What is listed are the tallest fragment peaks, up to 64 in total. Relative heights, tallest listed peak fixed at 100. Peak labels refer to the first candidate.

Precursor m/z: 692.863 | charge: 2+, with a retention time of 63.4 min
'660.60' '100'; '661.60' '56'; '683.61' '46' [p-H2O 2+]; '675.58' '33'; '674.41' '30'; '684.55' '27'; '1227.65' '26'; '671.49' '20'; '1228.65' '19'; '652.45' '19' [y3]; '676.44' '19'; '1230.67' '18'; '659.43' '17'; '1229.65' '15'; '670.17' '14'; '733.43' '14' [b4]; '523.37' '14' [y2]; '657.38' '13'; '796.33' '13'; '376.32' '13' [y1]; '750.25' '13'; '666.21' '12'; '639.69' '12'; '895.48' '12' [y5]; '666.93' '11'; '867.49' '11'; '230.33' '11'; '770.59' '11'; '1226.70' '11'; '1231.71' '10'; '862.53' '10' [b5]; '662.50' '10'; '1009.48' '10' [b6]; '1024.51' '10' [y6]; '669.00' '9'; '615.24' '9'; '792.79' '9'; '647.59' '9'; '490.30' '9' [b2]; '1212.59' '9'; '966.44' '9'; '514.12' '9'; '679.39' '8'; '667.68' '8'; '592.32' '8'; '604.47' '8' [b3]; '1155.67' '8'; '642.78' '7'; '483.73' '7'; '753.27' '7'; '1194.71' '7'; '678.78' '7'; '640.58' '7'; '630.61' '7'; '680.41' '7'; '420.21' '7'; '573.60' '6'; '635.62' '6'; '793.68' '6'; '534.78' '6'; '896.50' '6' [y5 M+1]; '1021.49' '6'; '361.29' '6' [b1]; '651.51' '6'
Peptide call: [+229.1629]-MENEEFK[+229.1629]
How sure: 0.98
Modifications: a TMT 6/10/11-plex tag on the N-terminus and a TMT 6/10/11-plex tag on K7 | Chemical formula: C55[13C]8H99N11[15N]2O19S | Matched intensity: 19% | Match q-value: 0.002 | Order not shown by the fragments: none

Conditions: Material from Homo sapiens was analysed. Sample details: material: GFP-trap pulldown from cultured cells; treatment: GFP-trap pull-down; method: TMT 10plex, high-pH fractionated, SPS-MS3, Proteome Discoverer result file. Digestion: trypsin. Precursor fragmentation: CID. MS2 resolution: low (0.5 m/z tolerance).